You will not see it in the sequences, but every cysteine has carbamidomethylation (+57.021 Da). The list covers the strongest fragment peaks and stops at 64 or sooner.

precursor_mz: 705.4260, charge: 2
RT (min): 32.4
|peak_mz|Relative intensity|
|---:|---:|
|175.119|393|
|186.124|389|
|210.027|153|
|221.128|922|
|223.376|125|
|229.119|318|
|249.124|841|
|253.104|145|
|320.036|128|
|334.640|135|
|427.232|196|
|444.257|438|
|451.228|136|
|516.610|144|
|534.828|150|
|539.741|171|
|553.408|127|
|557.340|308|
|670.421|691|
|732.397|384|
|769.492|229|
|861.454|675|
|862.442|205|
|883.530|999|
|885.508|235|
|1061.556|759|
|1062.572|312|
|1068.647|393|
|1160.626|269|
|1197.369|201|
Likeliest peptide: LDIGKNVILPTAR (99%)
Mods: none
Precursor neutral mass: 1408.837 Da
Interpreted peaks: 883.530 y8, 670.421 y6, 444.257 y4, 1068.647 y10, 175.119 y1, 229.119 b2, 557.340 y5, 769.492 y7, 427.232 y4-NH3, 534.828 y10++

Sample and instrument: Experimental condition: organism: Plasmodium falciparum. Digested with trypsin. Fragmentation type: HCD.